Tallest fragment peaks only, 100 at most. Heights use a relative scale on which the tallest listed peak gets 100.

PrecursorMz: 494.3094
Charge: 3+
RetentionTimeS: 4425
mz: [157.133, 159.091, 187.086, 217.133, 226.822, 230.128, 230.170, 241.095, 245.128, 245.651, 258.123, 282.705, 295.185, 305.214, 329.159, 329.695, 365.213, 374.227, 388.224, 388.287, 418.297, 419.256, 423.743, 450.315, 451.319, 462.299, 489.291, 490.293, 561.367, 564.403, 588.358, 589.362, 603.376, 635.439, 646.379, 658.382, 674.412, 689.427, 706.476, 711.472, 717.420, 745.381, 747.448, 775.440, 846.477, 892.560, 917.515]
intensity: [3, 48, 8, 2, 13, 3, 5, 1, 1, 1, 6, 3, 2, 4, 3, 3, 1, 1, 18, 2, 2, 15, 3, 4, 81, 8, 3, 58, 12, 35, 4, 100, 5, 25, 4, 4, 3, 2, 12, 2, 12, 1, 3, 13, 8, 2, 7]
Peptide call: [TMTpro]-NAVWAAIK[TMTpro] (confident, 99%)
Formula: C57[13C]14H115N13[15N]4O16; Calculated mass: 1479.9059 Da; Matched intensity: 80%; Cleavages seen: 7 of 7; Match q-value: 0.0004; Observed mass: 1479.906 Da; Residues whose order the peaks leave open: none
Fragment assignments: 451.32 [y1+]; 564.40 [y2+]; 282.71 [y2++]; 635.44 [y3+]; 706.48 [y4+]; 892.56 [y5+]; 419.26 [b1+]; 490.29 [b2+]; 589.36 [b3+]; 775.44 [b4+]; 846.48 [b5+]; 917.52 [b6+]; 462.30 [a2+]; 561.37 [a3+]; 747.45 [a4+]; 230.13 [int WA-CO]; 258.12 [int WA]; 329.16 [int WAA]; 159.09 [imm(W)]; 305.21 [tag ion]

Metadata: Protein digestion was performed with trypsin. Instrument = Orbitrap Fusion Lumos.